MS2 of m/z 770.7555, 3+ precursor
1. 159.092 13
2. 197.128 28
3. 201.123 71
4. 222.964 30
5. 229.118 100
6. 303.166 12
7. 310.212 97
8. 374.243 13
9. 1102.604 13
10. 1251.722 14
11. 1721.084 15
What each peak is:
y4 374.243
y11 1102.604
b2 229.118
a2 201.123
PV internal 197.128
PVI internal 310.212
imm(W) 159.092
Best candidate: DLGQPVIIPGSMGTASWILLGGK
Probability: 0.60
Observed mass: 2309.245 Da

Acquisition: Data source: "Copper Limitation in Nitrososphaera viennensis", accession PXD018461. The specimen is from Nitrososphaera viennensis EN76. The study examines how the soil ammonia-oxidizing archaeon Nitrososphaera viennensis responds to copper limitation induced by the chelator TETA. Transcriptomics compared copper-limited and copper-replete cultures. Proteomics covered only two copper-limited cultures harvested on day 13, with no control proteomes. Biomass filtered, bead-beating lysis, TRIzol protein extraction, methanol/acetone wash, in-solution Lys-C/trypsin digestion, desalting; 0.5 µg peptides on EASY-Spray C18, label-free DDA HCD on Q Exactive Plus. Sample details: strain: EN76; material: cells; treatment: copper limitation (TETA chelator); time: 13 days; extract: TRIzol protein extract. Digestion protease: trypsin. Measurements were performed with Q Exactive Plus as the instrument. Charge deconvolution was applied to those fragments whose charge was readable.